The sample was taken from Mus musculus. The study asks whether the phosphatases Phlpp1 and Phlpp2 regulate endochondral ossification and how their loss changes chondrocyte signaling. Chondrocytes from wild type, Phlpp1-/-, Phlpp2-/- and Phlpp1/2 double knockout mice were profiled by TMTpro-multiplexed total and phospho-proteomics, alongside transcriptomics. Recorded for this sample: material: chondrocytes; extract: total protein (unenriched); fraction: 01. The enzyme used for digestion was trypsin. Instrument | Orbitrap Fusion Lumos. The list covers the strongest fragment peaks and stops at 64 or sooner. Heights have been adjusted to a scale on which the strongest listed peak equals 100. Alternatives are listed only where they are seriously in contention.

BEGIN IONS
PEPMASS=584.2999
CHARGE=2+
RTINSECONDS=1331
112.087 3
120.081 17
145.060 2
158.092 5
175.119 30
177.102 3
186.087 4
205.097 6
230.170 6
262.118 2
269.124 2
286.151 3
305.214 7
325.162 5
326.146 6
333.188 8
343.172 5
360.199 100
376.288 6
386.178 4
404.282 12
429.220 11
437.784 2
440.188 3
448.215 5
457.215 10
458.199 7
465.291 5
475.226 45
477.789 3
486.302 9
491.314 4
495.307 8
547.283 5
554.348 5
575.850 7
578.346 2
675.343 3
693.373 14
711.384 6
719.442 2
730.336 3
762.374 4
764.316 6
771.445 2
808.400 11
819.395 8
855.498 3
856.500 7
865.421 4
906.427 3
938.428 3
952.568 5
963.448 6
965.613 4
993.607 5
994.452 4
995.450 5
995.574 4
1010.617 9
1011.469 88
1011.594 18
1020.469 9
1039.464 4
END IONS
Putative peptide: (tmtpro)-VSSDN(deam)GQR (0.99)
Theoretical neutral mass: 1166.5852 Da; Precursor error: +0.0 ppm; Cleavages seen: 7 of 7; Precursor neutral mass: 1166.585 Da; Order not fixed by the main ion series: none
Interpreted peaks:
ion	m/z
y3	360.199
y4	475.226
y1	175.119
b4	693.373
b1	404.282
b5	808.400
y4-H2O	457.215
whole tag	305.214
y4-NH3	458.199
y7	764.316
a1	376.288
y1-NH3	158.092
y3-NH3	343.172
b2	491.314
b6	865.421
int(GQ)	186.087
y2-NH3	286.151
imm R-NH3	112.087
b3	578.346